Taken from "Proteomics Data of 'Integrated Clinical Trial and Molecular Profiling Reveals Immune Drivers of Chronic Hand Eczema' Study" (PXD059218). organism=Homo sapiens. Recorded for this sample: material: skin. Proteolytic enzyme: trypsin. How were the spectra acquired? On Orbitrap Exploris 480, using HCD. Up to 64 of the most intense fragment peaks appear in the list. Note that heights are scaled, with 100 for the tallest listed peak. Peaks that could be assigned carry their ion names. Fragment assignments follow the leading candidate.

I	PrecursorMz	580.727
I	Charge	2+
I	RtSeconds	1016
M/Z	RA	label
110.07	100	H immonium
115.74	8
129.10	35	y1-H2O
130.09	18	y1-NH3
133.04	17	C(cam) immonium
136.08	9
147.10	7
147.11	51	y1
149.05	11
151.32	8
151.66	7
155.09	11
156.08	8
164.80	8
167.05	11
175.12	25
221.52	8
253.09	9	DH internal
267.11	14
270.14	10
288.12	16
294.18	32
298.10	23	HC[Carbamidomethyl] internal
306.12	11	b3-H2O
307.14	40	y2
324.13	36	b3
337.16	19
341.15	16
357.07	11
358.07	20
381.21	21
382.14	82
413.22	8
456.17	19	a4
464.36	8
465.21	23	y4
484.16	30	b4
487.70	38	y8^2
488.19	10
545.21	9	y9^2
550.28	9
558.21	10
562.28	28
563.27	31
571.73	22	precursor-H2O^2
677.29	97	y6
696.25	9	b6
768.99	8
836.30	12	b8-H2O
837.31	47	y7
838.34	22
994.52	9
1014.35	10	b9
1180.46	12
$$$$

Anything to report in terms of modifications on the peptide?
Yes, this peptide carries carbamidomethylation on C4 and carbamidomethylation on C9.

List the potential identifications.
ADHC[Carbamidomethyl]PDSAC[Carbamidomethyl]K
Assignment confidence: 99%